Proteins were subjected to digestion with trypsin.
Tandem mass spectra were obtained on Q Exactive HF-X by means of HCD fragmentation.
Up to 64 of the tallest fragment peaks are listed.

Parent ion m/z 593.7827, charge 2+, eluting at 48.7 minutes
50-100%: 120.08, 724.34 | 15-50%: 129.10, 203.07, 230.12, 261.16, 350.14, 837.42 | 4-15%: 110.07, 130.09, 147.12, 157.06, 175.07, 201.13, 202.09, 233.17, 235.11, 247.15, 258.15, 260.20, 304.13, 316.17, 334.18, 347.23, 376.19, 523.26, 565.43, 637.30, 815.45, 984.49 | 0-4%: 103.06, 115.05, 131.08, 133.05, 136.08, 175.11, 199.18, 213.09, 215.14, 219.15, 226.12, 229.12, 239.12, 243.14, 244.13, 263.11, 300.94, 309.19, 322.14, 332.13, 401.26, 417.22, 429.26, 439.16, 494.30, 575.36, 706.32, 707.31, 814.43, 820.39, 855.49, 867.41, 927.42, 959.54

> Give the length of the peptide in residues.
Peptide length = 10 residues.

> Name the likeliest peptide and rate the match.
* SDFLSNFDNK (0.99)

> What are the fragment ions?
y1 at 147.12, y2 at 261.16, y3 at 376.19, y4 at 523.26, y5 at 637.30, y6 at 724.34, y7 at 837.42, y8 at 984.49, b2 at 203.07, b3 at 350.14, y1-H2O at 129.10, y1-NH3 at 130.09, y2-NH3 at 244.13, y6-H2O at 706.32, y6-NH3 at 707.31, y7-NH3 at 820.39, b3-H2O at 332.13, a2 at 175.07, a3 at 322.14, LS internal at 201.13, SN internal at 202.09, DF-CO internal at 235.11, DF internal at 263.11, imm(F) at 120.08

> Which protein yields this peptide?
PASTA domain-containing protein (CNY62_05020, A0A291BXH5, Brochothrix thermosphacta), residues 15 to 24; it is shared, with other genes numbering 1.

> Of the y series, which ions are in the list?
y1, y2, y3, y4, y5, y6, y7 and y8.

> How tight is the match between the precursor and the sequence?
Calculated m/z 593.7724 implies an error of +17.4 ppm.